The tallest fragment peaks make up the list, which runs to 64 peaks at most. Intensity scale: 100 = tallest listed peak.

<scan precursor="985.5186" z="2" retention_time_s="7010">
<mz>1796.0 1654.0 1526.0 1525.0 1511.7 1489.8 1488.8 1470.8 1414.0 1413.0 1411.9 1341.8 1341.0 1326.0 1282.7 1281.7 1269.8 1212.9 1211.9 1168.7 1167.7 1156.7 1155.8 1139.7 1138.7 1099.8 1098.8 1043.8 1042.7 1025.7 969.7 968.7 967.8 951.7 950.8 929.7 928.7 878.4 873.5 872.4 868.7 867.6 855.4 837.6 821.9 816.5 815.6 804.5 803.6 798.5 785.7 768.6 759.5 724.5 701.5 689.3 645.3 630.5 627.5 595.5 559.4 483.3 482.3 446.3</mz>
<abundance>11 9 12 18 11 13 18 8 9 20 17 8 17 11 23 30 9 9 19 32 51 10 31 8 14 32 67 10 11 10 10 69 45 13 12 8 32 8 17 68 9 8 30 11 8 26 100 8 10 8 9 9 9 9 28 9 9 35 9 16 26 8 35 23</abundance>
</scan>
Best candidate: (cam)-GISDQSNLLGLNAAIEAAR
Certainty: favoured
Explained peaks: 446.3 = y4; 559.4 = y5; 627.5 = b6-H2O; 630.5 = y6; 645.3 = b6; 701.5 = y7; 759.5 = b7; 798.5 = y8-NH3; 815.6 = y8; 816.5 = y8 isotope; 872.4 = y17++ or b8; 928.7 = y9; 929.7 = y9 isotope; 968.7 = y10-NH3 or b9-NH3; 1025.7 = b10-NH3; 1042.7 = b10; 1098.8 = y11; 1099.8 = y11 isotope; 1138.7 = b11-NH3; 1139.7 = b11-NH3 isotope; 1155.8 = b11; 1156.7 = b11 isotope; 1211.9 = y12; 1212.9 = y12 isotope; 1269.8 = b12; 1326.0 = y13; 1341.0 = b13; 1341.8 = b13 isotope; 1411.9 = b14; 1413.0 = y14; 1414.0 = y14 isotope; 1525.0 = b15; 1526.0 = b15 isotope; 1654.0 = b16; 1796.0 = b18

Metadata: The sample was prepared from Bacillus subtilis subsp. subtilis str. 168. enzyme=trypsin. Tandem mass spectra were obtained by CID. The fragment scans are low resolution (about ±0.5 m/z).